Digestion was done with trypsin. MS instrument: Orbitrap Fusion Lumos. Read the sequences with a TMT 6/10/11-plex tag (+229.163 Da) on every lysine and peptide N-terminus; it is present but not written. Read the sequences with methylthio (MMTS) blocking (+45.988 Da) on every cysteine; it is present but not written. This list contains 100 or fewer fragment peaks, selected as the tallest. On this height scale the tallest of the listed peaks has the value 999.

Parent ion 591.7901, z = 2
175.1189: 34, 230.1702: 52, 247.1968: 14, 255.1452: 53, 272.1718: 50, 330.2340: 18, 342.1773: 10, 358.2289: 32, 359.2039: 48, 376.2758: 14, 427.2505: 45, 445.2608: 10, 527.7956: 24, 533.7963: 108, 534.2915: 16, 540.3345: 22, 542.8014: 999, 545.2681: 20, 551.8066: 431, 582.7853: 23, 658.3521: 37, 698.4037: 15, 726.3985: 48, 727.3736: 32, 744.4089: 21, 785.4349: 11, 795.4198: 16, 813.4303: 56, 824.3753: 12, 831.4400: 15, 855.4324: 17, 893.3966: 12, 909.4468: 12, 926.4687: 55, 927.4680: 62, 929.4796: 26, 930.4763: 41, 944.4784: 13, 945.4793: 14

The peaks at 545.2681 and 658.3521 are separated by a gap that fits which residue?
The gap comes to 113.0840. The residue that fits is leucine or isoleucine (L/I), residue mass 113.0841.

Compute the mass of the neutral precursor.
1181.566 Da; that is (m/z − 1.00728) times 2.

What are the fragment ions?
mz,ion
175.12,y1
272.17,y2
359.20,y3
545.27,y5
658.35,y6
358.23,b1
824.38,b5
255.15,y2-NH3
342.18,y3-NH3
727.37,y7-H3PO4
427.25,b2-H3PO4
540.33,b3-H3PO4
726.40,b5-H3PO4
813.43,b6-H3PO4
893.40,b6-H2O
330.23,a1
542.80,precursor-H3PO4^2
582.79,precursor-H2O^2
230.17,cleaved tag

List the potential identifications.
QS[Phospho]LGESPR [confident]

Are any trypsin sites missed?
None.

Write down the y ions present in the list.
y1, y2, y3, y5 and y6.